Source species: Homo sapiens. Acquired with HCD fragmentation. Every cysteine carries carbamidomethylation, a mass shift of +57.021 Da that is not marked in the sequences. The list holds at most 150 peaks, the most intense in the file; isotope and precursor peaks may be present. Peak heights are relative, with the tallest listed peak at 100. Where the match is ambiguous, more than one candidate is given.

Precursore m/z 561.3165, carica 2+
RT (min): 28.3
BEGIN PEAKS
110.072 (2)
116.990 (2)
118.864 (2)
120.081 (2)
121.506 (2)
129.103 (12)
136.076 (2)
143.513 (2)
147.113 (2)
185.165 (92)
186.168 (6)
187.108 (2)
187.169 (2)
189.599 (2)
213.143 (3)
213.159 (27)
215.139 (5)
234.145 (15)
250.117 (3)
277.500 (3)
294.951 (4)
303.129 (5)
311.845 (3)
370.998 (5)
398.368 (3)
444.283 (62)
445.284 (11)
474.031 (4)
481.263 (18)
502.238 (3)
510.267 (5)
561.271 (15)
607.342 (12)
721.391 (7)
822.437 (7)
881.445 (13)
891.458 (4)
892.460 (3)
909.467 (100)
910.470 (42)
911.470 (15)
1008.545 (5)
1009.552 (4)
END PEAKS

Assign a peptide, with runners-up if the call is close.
{"LVSTNYPLSK": "99%"}

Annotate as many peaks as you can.
129.103 y1-18; 136.076 imm Y; 147.113 y1; 185.165 a2; 186.168 a2+i; 187.108 VS internal; 213.159 b2; 234.145 y2; 303.129 STN internal; 444.283 y4; 445.284 y4+i; 607.342 y5; 721.391 y6; 822.437 y7; 891.458 y8-18; 892.460 y8-18+i; 909.467 y8; 910.470 y8+i; 911.470 y8+2i; 1008.545 y9; 1009.552 y9+i

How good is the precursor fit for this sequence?
The calculated m/z is 561.3137, so the error is +5.0 ppm.

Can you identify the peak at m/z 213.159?
Ion b2 is the peak at m/z 213.159: the first 2 residues (LV), charge 1+.

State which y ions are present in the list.
y1, y2, y4, y5, y6, y7, y8 and y9.

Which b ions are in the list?
b2.